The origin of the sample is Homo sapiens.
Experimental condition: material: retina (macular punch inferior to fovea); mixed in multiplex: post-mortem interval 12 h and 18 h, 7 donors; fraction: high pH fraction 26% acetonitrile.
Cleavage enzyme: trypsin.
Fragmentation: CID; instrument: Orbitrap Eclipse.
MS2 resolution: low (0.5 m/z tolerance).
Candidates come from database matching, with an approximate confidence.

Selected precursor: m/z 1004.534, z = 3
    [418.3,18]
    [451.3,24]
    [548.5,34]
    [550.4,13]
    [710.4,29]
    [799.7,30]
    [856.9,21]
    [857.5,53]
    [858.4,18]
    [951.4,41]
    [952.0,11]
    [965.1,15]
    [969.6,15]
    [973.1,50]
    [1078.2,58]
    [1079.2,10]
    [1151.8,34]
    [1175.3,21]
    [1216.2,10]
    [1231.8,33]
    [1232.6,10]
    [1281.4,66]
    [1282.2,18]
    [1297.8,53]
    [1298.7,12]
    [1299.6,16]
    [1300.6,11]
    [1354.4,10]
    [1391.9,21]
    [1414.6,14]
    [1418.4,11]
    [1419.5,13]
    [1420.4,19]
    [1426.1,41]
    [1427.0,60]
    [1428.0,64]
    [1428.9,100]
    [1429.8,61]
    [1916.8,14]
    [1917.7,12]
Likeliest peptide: [TMTpro]-IYEFPETDDEEEN[Deamidated]K[TMTpro]LVK[TMTpro], very high, 98%
Modified residues: a TMTpro tag on the N-terminus, deamidation on N13, a TMTpro tag on K14 and a TMTpro tag on K17
Calculated mass: 3010.5845 Da
Bond coverage: 11 of 16
Protein: Septin-7 (SEPTIN7, Q16181)
Precursor neutral mass: 3010.580 Da
Order not shown by the fragments: P5-E6, T7-D8, E10-N13
What each peak is:
1281.4 b16(2+)
1078.2 y13(2+)
1297.8 y16(2+)
857.5 b4
548.5 y4(2+)
1151.8 y14(2+)
1231.8 b15(2+)
799.7 y8(2+)
710.4 b3
451.3 y1
856.9 y9(2+)
1175.3 b14(2+)
418.3 b1
858.4 b4 M+1
1299.6 b8
965.1 y11(2+)
1916.8 b13
1414.6 b9
550.4 y2
1917.7 b13 M+1
1300.6 b8 M+1
1216.2 y15(2+)